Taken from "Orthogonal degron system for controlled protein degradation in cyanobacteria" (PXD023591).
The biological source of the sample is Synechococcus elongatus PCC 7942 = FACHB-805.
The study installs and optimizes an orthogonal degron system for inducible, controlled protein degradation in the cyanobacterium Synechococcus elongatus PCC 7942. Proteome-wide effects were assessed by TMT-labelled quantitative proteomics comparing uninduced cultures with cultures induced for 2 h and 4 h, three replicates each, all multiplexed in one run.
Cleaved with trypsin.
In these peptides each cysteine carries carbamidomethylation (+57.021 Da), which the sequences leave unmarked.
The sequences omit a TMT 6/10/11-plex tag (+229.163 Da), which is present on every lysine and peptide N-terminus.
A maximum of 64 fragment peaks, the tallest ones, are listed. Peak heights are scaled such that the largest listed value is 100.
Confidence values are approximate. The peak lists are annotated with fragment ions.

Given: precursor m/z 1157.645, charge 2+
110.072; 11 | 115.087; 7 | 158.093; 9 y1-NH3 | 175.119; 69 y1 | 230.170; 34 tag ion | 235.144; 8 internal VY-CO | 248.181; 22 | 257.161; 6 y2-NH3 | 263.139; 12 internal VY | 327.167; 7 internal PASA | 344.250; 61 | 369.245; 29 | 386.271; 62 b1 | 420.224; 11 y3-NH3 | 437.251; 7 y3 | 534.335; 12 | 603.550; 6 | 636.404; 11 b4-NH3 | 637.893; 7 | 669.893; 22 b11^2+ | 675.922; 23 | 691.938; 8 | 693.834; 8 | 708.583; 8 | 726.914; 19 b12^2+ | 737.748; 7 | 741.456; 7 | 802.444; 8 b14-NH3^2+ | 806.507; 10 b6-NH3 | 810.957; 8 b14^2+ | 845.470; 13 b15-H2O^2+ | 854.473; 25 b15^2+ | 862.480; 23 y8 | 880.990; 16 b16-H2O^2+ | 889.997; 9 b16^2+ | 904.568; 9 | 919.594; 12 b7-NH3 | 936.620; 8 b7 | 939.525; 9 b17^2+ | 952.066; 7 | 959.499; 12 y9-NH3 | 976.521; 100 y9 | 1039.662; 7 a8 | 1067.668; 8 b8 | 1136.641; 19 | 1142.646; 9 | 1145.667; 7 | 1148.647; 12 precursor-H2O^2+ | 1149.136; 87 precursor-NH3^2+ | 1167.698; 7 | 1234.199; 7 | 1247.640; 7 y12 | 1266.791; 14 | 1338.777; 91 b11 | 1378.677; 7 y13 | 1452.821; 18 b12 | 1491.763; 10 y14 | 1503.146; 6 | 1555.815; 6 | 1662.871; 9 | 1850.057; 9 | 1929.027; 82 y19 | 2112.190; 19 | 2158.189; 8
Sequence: RPGLAVIMVGDNPASAVYVR (secure, 99%)
Mods: only the fixed ones
Theoretical neutral mass: 2313.2830 Da
Intensity explained: 71%
Cleavages seen: 11 of 19
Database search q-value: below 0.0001
Protein: Bifunctional protein FolD (folD, Q31Q60)
Location: 33-52
Organism: Synechococcus elongatus
Order taken from the database: P2-V6, V9-D11, P13-A14, Y18-V19